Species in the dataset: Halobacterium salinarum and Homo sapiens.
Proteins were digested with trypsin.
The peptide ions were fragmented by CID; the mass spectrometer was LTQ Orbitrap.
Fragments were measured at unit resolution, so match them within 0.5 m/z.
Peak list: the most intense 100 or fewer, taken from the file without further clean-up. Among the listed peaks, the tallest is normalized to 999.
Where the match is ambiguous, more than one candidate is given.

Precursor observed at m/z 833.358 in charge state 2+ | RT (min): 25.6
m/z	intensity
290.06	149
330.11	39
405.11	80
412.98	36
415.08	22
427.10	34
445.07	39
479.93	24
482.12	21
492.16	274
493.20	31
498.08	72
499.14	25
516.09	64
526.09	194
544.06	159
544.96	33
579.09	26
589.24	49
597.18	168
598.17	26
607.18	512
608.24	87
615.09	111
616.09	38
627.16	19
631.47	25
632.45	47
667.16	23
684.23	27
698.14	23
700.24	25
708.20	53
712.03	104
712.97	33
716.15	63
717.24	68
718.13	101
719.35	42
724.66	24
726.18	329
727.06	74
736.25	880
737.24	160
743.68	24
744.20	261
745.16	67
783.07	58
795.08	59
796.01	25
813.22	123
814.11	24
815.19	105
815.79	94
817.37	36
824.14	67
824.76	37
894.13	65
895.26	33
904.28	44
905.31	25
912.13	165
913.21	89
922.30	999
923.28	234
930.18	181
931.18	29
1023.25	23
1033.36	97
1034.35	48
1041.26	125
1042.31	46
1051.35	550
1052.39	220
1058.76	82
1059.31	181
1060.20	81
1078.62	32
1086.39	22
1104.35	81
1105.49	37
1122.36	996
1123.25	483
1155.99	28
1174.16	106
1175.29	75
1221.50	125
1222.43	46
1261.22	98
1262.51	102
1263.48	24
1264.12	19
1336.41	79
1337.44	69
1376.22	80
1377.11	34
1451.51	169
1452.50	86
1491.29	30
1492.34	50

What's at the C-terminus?
The residue is arginine (R).

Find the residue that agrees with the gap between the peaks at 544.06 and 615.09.
Gap 71.03: alanine (A), residue mass 71.04.

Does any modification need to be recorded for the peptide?
No modification to report.

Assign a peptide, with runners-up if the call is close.
TLDDVAESVEDSDDR (99%)

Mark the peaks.
| m/z | ion |
|---|---|
| 290.06 | y2+ +DR |
| 405.11 | y3+ +D |
| 492.16 | y4+ +S |
| 607.18 | y5+ +D |
| 736.25 | y6+ +E |
| 922.30 | y8+ +SV |
| 1051.35 | y9+ +E |
| 1122.36 | y10+ +A |
| 1221.50 | y11+ +V |
| 1336.41 | y12+ +D |
| 1451.51 | y13+ +D |
| 330.11 | b3+ +TLD |
| 445.07 | b4+ +D |
| 544.06 | b5+ +V |
| 615.09 | b6+ +A |
| 744.20 | b7+ +E |
| 930.18 | b9+ +SV |
| 1059.31 | b10+ +E |
| 1261.22 | b12+ +DS |
| 589.24 | y5-H2O+ |
| 718.13 | y6-H2O+ |
| 817.37 | y7-H2O+ |
| 904.28 | y8-H2O+ |
| 1033.36 | y9-H2O+ |
| 1104.35 | y10-H2O+ |
| 427.10 | b4-H2O+ |
| 597.18 | b6-H2O+ |
| 813.22 | b8-H2O+ |
| 1041.26 | b10-H2O+ |
| 516.09 | a5+ |
| 526.09 | b5-H2O+ or y9++ |
| 726.18 | y13++ or b7-H2O+ |
| 493.20 | y4+ isotope |
| 544.96 | b5+ isotope |
| 598.17 | b6-H2O+ isotope |
| 608.24 | y5+ isotope |
| 616.09 | b6+ isotope |
| 737.24 | y6+ isotope |
| 745.16 | b7+ isotope |
| 814.11 | b8-H2O+ isotope |
| 923.28 | y8+ isotope |
| 931.18 | b9+ isotope |
| 1042.31 | b10-H2O+ isotope |
| 1052.39 | y9+ isotope |
| 1060.20 | b10+ isotope |
| 1105.49 | y10-H2O+ isotope |
| 1123.25 | y10+ isotope |
| 1222.43 | y11+ isotope |
| 1337.44 | y12+ isotope |
| 1452.50 | y13+ isotope |

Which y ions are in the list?
y2, y3, y4, y5, y6, y8, y9, y10, y11, y12 and y13.

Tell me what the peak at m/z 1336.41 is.
m/z 1336.41 is assigned as y12+, that is, the last 12 residues (DVAESVEDSDDR), charge 1+.

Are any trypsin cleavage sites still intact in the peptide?
No.

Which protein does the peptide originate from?
Acetyltransferase (ydaJ, Q9HMZ2, Halobacterium salinarum), residues 45 to 59.